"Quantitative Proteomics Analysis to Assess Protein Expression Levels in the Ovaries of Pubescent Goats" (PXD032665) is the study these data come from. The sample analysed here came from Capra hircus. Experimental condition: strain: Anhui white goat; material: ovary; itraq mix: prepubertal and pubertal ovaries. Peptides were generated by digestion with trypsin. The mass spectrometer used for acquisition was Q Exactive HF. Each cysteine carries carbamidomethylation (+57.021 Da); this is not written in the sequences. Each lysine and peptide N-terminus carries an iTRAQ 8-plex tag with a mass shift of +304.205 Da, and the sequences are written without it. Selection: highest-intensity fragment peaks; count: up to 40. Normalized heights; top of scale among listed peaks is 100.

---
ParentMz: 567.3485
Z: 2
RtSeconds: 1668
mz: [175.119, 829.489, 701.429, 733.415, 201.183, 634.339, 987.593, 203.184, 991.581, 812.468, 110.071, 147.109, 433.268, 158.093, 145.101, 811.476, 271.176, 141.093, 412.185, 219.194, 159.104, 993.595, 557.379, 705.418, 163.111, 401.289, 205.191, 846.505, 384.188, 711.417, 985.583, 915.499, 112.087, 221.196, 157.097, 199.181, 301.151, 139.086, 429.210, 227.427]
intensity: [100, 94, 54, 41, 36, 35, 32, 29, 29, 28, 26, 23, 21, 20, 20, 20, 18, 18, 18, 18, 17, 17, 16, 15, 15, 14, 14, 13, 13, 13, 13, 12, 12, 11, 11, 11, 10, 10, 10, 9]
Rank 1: QGSGVIIR
Confidence in the match: 0.98
Elemental formula: C42[13C]7H88N15[15N]O14; Calculated monoisotopic mass: 1132.6871 Da; Precursor mass error: -4.1 ppm; Intensity explained: 40%; Backbone bonds with an ion: 6 of 7; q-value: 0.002; Order not shown by the fragments: G2-S3
What each peak is: y1 175.119, y7 701.429, b5 733.415, b4 634.339, b1 433.268, y1-NH3 158.093, y2-NH3 271.176, y5 557.379, a5 705.418, y3 401.289, b6 846.505, imm R-NH3 112.087, int. GSGV 301.151